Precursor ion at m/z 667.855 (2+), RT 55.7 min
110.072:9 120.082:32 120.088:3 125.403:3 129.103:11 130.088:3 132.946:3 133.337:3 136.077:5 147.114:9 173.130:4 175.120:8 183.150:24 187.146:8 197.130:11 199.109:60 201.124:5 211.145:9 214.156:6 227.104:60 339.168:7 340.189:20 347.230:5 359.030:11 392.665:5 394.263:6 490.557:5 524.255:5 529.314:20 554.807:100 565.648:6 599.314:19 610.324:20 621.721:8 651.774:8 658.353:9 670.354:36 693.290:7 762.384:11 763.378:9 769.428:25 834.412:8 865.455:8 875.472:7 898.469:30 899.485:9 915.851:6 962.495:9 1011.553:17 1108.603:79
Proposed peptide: PEPLEVAHDLSK
Estimated confidence: very high, 99%
Chemical formula: C59H95N15O20
Explained intensity: 69%
Bonds covered: 8 of 11
Organism: Homo sapiens
Measured neutral mass: 1333.695 Da
Fragment assignments:
110.072,imm H
129.103,y1-H2O
130.088,y1-NH3
147.114,y1
173.130,internal LS-CO
183.150,internal PL-CO
199.109,a2
201.124,internal LS
211.145,internal PL
227.104,b2
340.189,internal EPL
347.230,y3
554.807,y10^2
599.314,y5
610.324,y11-H2O^2
670.354,y6
769.428,y7
898.469,y8
1011.553,y9
1108.603,y10

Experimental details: Material from Homo sapiens was analysed. MS/MS fragmentation: HCD.